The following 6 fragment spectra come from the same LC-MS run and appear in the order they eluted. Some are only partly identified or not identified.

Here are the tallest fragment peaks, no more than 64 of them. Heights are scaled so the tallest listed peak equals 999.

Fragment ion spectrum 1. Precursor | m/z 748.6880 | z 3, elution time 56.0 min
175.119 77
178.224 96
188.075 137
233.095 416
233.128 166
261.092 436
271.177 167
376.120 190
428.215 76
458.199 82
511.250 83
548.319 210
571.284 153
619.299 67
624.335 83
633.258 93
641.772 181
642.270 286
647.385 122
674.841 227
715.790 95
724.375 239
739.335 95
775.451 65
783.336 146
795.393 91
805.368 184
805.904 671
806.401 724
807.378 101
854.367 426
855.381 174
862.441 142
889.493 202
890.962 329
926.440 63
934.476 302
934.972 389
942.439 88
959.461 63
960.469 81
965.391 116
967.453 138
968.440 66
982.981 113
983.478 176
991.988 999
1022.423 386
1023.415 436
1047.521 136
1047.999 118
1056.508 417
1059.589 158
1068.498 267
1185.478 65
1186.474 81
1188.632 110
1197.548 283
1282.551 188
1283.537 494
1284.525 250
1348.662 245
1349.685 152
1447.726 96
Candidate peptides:
* MEDSGIYVC[+57.0215]EGINQVGTSRK selected as M+1	almost certain
Calculated monoisotopic mass: 2242.0358 Da
Matched intensity: 53%
Residues whose order the peaks leave open: G11-I12, G16-K20
Assigned peaks: a2+ = 233.10; b2+ = 261.09; b3+ = 376.12; y5+ = 548.32; b6+ = 633.26; y6+ = 647.39; y12++ = 674.84; y13++ = 724.38; y7+ = 775.45; y14++ = 805.90; y14++ 13C = 806.40; y15++ = 862.44; y8+ = 889.49; y16++ = 890.96; y17++ = 934.48; y17++ 13C = 934.97; y18-H2O++ = 982.98; y18-NH3++ = 983.48; y18++ = 991.99; y19-NH3++ = 1048.00; y19++ = 1056.51; y10+ = 1059.59; y11+ = 1188.63; y12+ = 1348.66; y13+ = 1447.73

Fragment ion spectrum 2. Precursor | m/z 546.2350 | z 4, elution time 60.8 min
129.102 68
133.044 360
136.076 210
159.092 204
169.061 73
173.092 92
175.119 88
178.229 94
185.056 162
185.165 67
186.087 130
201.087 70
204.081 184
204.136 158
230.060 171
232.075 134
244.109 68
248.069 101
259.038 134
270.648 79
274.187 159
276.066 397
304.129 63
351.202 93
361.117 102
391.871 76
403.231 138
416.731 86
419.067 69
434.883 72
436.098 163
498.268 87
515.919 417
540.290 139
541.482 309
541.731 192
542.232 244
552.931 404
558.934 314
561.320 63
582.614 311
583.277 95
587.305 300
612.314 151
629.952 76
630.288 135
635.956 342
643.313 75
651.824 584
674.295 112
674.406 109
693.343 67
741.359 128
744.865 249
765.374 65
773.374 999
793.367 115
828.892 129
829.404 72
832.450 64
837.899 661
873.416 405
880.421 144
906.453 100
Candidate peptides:
* C[+57.0215]DC[+57.0215]AEGWEGRFC[+57.0215]LHEVR selected as M+1	almost certain
Calculated monoisotopic mass: 2179.8986 Da
Matched intensity: 68%
Residues whose order the peaks leave open: G9-L13
Assigned peaks: a1+ = 133.04; immonium W = 159.09; int AE-CO = 173.09; y1+ = 175.12; int AE = 201.09; int C[+57.0215]A-CO = 204.08; int C[+57.0215]A = 232.08; int GW = 244.11; a2+ = 248.07; y4++ = 270.65; y2+ = 274.19; b2+ = 276.07; int C[+57.0215]AE = 361.12; y9+++ = 391.87; y3+ = 403.23; y10+++ = 434.88; b3+ = 436.10; y12+++ = 515.92; y4+ = 540.29; precursor-H2O++++ = 541.48; precursor-NH3++++ = 541.73; y13+++ = 558.93; y14+++ = 582.61; y9++ = 587.31; y15+++ = 635.96; y10-NH3++ = 643.31; y10++ = 651.82; y16+++ = 674.30; y11++ = 744.87; y12++ = 773.37; y13-H2O++ = 828.89; y13++ = 837.90; y14++ = 873.42

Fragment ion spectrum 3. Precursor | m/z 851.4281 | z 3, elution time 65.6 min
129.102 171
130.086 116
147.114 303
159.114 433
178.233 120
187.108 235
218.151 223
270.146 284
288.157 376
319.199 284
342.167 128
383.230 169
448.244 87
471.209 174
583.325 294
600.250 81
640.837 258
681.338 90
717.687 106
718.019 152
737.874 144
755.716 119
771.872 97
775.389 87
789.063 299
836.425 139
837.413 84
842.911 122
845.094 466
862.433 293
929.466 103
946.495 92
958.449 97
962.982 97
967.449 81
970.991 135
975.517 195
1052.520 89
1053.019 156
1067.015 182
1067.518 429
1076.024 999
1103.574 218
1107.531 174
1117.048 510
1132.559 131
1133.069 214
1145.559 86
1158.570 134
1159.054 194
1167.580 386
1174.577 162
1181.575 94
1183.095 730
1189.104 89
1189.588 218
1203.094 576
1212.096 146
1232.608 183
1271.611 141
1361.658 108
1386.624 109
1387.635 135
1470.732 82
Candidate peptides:
* SVTLPEAC[+57.0215]RQEDRWVLYETAK selected as M+1	almost certain
Calculated monoisotopic mass: 2550.2537 Da
Matched intensity: 73%
Residues whose order the peaks leave open: P5-E6, A7-E11, W14-L16
Assigned peaks: y1-H2O+ = 129.10; y1-NH3+ = 130.09; y1+ = 147.11; a2+ = 159.11; b2+ = 187.11; y2+ = 218.15; b3-H2O+ = 270.15; b3+ = 288.16; y3+ = 319.20; b4-H2O+ = 383.23; y4+ = 448.24; y9++ = 583.33; y10++ = 640.84; b13++ = 771.87; y19+++ = 789.06; precursor-H2O+++ = 845.09; y15++ = 962.98; b16++ = 970.99; b17++ = 1052.52; b17++ 13C = 1053.02; y17-H2O++ = 1067.02; y17-NH3++ = 1067.52; y17++ = 1076.02; b18++ = 1117.05; y18++ = 1132.56; y18++ 13C = 1133.07; b19-H2O++ = 1158.57; b19-NH3++ = 1159.05; b19++ = 1167.58; y19-NH3++ = 1174.58; y19++ = 1183.10; b20++ = 1203.09; y20++ = 1232.61; b11+ = 1271.61; b12+ = 1386.62; b12+ 13C = 1387.64

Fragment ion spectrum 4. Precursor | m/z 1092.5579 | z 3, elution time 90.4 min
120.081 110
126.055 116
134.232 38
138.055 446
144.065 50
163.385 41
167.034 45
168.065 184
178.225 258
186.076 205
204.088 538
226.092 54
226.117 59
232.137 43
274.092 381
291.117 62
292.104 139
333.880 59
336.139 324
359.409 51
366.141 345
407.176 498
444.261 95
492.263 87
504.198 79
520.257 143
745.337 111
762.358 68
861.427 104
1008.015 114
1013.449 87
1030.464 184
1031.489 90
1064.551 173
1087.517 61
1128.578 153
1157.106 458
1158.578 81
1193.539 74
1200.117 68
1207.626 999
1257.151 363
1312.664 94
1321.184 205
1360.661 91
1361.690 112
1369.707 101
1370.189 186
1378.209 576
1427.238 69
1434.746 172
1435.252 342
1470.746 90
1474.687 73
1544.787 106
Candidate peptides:
* GMFAINQVTGQLTTASVIDREEQSFYQLK selected as M+1	highly likely
Calculated monoisotopic mass: 3273.6340 Da
Matched intensity: 54%
Residues whose order the peaks leave open: G1-F3, T14-K29
Assigned peaks: immonium F = 120.08; b3+ = 336.14; b4+ = 407.18; a5+ = 492.26; b5+ = 520.26; b7-NH3+ = 745.34; b7+ = 762.36; b8+ = 861.43; y17++ = 1008.02; y18++ = 1064.55; y19++ = 1128.58; y20++ = 1157.11; y21++ = 1207.63; y22++ = 1257.15; y23-NH3++ = 1312.66; y23++ = 1321.18; b13+ = 1361.69; y24-NH3++ = 1369.71; y24++ = 1378.21; y25++ = 1434.75; y25++ 13C = 1435.25

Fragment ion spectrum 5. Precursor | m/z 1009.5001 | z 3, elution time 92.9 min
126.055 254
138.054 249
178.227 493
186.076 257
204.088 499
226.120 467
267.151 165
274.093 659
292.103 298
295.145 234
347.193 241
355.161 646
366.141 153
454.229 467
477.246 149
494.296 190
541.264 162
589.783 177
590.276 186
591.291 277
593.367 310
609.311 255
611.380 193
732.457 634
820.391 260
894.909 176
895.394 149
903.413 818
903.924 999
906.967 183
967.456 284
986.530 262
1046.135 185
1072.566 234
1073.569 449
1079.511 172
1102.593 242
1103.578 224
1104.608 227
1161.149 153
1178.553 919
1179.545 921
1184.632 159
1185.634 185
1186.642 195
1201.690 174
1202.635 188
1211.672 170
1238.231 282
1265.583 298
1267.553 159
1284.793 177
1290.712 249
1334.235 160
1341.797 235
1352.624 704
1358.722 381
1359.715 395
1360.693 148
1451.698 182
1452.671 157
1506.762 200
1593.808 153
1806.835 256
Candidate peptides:
* LFNSFPITVTVPQEVSSPDFMENAVEK selected as M+1	about even
Assigned peaks: int PQE = 355.16; int VPQE = 454.23; int PQEVS = 541.26; y10++ = 590.28; b5-H2O+ = 591.29; b5+ = 609.31; int PITVTV = 611.38; y7+ = 820.39; y16-H2O++ = 894.91; y16-NH3++ = 895.39; y16++ = 903.92; y8+ = 967.46; b10-H2O+ = 1102.59; b10-NH3+ = 1103.58; y10+ = 1179.55; b11-H2O+ = 1201.69; b11-NH3+ = 1202.64; y13+ = 1452.67; y16+ = 1806.84

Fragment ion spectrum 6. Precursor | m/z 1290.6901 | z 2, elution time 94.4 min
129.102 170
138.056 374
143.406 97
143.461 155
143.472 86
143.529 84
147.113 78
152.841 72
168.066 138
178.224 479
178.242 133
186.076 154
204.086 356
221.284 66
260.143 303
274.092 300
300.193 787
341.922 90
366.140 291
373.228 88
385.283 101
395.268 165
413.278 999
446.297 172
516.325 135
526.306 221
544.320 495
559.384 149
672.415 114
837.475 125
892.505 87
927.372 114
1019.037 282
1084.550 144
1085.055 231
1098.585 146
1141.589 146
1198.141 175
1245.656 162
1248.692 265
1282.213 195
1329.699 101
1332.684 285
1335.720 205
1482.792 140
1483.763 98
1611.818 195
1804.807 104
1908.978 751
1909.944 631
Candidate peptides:
* SVLLMKPEAEFSPQSVYN[+0.9840]LLSVK	almost certain
Calculated monoisotopic mass: 2579.3557 Da
Error: +3.9 ppm
Matched intensity: 60%
Residues whose order the peaks leave open: S1-L3, P7-A9, P13-V16, Y17-N18, L20-V22
Assigned peaks: y1-H2O+ = 129.10; y1+ = 147.11; int MK = 260.14; b3+ = 300.19; int LMK = 373.23; a4+ = 385.28; b4-H2O+ = 395.27; b4+ = 413.28; y4+ = 446.30; a5+ = 516.33; b5-H2O+ = 526.31; b5+ = 544.32; y5+ = 559.38; b6+ = 672.42; y7+ = 837.48; y18++ = 1019.04; y19++ = 1084.55; y19++ 13C = 1085.06; b10+ = 1098.59; b11+ = 1245.66; y11+ = 1248.69; b12+ = 1332.68; y12+ = 1335.72; y13+ = 1482.79; y14+ = 1611.82; y17+ = 1908.98

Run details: The peptides result from digestion with trypsin. The spectra come from Orbitrap Fusion Lumos, and fragmentation was by HCD.